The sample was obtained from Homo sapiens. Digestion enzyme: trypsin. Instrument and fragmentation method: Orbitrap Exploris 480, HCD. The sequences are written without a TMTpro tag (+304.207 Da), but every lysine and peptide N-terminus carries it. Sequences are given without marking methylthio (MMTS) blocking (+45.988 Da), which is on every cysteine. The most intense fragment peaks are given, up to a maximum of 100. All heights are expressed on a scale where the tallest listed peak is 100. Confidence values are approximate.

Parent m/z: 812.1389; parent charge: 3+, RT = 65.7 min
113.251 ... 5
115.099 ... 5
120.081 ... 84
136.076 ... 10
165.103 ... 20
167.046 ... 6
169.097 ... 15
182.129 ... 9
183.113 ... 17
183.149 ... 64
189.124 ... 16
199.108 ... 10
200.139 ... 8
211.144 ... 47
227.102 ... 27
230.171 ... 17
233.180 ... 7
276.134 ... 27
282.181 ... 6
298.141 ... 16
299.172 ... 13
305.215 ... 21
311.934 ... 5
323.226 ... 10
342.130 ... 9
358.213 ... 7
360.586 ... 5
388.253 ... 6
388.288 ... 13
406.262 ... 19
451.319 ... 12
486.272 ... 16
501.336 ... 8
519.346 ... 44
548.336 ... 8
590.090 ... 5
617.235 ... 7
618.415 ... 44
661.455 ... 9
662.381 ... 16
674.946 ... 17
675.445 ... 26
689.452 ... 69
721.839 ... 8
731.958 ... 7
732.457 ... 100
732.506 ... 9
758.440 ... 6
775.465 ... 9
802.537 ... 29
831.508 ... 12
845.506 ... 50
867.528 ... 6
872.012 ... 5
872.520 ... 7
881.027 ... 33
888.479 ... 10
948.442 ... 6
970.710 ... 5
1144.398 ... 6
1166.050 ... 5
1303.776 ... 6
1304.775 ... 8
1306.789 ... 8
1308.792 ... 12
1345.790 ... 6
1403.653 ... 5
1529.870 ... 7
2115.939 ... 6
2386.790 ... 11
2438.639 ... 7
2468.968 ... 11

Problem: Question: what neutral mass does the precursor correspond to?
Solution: It is 2433.395 Da, since (m/z − 1.00728) × 3 gives that value.

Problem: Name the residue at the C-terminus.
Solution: It is alanine (A).

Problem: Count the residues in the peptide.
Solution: Number of residues: 17.

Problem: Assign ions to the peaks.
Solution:
189.124  y2 +VA
406.262  b1 +T
519.346  b2 +I
618.415  b3 +V
689.452  b4 +A
802.537  b5 +I
674.946  b7^2 +NK
732.457  b8^2 +D
845.506  b10^2 +PE
881.027  b11^2 +A
299.172  y3-H2O
501.336  b2-H2O
872.012  b11-H2O^2
661.455  a4
169.097  internal-AP
183.149  internal-PI-CO
199.108  internal-PE-CO
211.144  internal-PI
227.102  internal-PE
276.134  internal-FQ
282.181  internal-API
298.141  internal-PEA
342.130  internal-DPE
358.213  internal-PIF
486.272  internal-PIFQ
548.336  internal-KD
662.381  internal-NKD
775.465  internal-INKD
120.081  F immonium
305.215  tag ion
675.445  b7^2 M+1
872.520  b11-H2O^2 M+1

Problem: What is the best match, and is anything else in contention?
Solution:
- TIVAINKDPEAPIFQVA [almost certain]

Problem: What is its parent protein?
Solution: Electron transfer flavoprotein subunit alpha, mitochondrial (ETFA, P13804), residues 295 to 311.